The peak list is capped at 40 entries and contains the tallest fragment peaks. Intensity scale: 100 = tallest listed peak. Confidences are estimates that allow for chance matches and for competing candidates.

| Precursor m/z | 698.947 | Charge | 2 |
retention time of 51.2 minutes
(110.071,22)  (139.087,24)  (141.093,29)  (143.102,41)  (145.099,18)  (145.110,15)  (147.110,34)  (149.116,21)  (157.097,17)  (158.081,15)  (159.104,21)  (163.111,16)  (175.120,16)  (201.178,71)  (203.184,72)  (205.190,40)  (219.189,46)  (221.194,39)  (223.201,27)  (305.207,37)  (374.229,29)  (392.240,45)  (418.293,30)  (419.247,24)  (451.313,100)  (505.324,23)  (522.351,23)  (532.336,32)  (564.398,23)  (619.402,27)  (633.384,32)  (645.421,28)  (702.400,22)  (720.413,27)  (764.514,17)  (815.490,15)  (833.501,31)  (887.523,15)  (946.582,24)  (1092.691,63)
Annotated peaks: 451.31 [y1 +K[iTRAQ8plex]] | 564.40 [y2 +L] | 764.51 [y4 +SL] | 392.24 [b1 +[iTRAQ8plex]-S] | 505.32 [b2 +L] | 633.38 [b3 +Q] | 720.41 [b4 +S] | 833.50 [b5 +L] | 946.58 [b6 +L] | 702.40 [b4-H2O] | 815.49 [b5-H2O] | 305.21 [cleaved tag]
Rank 1: [iTRAQ8plex]-SLQSLLK[iTRAQ8plex] (99%)
Formula: C49[13C]14H113N15[15N]2O17 | Theoretical neutral mass: 1395.8911 Da | Matched intensity: 32% | Bonds covered: 6 of 6 | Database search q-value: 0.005 | Observed mass: 1395.879 Da

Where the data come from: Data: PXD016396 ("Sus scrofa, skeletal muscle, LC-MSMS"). This one is from Sus scrofa domesticus. The sample: run type: fraction series; strain: Duroc x Landrace x Large White crossbred; material: longissimus dorsi skeletal muscle; multiplexed diets: control (1.31% lysine), lysine deficiency (0.83% lysine), lysine rescue, pooled reference; fraction: 8. Protease for the digest: trypsin. Instrument and fragmentation method: Orbitrap Fusion, HCD.